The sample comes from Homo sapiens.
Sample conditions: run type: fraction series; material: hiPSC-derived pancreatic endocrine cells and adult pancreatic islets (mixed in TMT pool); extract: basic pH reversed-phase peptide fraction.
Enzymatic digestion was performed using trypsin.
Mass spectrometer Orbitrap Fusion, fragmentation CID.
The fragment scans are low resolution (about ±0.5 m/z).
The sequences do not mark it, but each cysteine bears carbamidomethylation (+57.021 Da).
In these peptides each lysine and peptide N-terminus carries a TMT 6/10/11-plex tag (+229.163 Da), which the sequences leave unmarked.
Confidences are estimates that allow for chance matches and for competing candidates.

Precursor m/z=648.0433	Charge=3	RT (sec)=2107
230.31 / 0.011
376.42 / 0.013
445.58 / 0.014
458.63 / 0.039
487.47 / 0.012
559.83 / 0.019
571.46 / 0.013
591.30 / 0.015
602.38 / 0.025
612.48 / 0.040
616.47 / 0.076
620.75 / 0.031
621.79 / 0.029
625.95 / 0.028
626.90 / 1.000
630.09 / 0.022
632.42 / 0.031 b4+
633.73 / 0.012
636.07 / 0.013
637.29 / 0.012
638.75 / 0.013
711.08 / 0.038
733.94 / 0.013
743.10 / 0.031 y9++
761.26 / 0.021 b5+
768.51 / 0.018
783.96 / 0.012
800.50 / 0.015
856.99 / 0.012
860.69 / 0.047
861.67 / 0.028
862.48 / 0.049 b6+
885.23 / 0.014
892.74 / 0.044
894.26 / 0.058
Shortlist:
#1 LDSSETTM[+15.9949]VKK, 0.90
PTMs: oxidation on M8; Calculated mass: 1941.1061 Da; Error: +1.0 ppm; Backbone bonds with an ion: 4 of 10; Protein: SUMO-activating enzyme subunit 1 (SAE1, Q9UBE0); Neutral mass: 1941.108 Da; Order not fixed by the main ion series: L1-D2, T7-K11